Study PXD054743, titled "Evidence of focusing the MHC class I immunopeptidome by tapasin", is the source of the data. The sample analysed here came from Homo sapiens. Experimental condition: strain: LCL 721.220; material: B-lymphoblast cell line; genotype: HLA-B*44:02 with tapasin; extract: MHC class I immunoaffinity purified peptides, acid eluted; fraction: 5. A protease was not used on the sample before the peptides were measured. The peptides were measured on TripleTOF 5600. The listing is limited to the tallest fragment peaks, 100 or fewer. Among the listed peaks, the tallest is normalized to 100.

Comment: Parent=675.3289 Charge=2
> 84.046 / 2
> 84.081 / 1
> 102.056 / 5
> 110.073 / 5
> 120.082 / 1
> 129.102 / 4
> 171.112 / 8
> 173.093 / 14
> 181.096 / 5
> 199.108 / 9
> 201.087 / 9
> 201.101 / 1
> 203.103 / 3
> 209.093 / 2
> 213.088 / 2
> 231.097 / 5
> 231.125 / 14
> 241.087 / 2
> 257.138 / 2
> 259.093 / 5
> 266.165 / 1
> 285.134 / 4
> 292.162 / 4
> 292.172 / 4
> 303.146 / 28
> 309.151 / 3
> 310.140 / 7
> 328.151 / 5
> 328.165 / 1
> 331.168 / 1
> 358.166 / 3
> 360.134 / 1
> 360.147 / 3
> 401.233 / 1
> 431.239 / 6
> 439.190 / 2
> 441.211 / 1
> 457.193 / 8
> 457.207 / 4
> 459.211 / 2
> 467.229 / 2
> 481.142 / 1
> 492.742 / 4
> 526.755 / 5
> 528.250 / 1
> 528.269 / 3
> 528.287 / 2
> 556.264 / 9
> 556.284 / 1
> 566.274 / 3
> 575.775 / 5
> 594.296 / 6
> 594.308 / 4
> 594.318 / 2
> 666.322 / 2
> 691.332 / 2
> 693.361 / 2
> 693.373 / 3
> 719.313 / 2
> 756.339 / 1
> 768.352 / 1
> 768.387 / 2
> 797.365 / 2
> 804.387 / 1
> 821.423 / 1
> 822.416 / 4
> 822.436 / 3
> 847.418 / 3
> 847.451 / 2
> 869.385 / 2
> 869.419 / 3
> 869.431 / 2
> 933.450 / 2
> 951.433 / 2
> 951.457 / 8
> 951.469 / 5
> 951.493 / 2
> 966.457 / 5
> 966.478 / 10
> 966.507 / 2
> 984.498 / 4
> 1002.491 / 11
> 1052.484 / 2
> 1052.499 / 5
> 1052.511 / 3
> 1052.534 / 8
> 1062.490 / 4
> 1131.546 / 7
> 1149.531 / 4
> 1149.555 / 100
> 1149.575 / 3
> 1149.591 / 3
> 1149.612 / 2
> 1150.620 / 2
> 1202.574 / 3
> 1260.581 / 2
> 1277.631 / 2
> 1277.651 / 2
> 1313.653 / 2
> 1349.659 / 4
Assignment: AEPTEEVYKHF (99%)
PTMs: none; Matched intensity: 59%; Bonds covered: 8 of 10; Source protein: Nocturnin (NOCT, Q9UK39); Protein positions: 327-337; Precursor neutral mass: 1348.643 Da; Residues whose order the peaks leave open: A1-E2, H10-F11
Peaks accounted for:
mz,ion
303.15,y2
431.24,y3
594.31,y4
693.37,y5
822.42,y6
951.46,y7
1052.50,y8
526.76,y8²⁺
1149.56,y9
201.09,b2
756.34,b7
285.13,y2-H2O
933.45,y7-H2O
467.23,y7-H2O²⁺
1131.55,y9-H2O
566.27,y9-H2O²⁺
1260.58,y10-H2O
173.09,a2
666.32,p-H2O²⁺
171.11,PT-CO internal
181.10,PT-H2O internal
199.11,PT internal
203.10,TE-CO internal
213.09,TE-H2O internal
231.10,TE internal
259.09,EE internal
310.14,EPT-H2O internal
328.15,EPT internal
457.19,EPTE internal
459.21,TEEV internal
556.26,PTEEV internal
84.08,immonium K-NH3
102.06,immonium E
110.07,immonium H
120.08,immonium F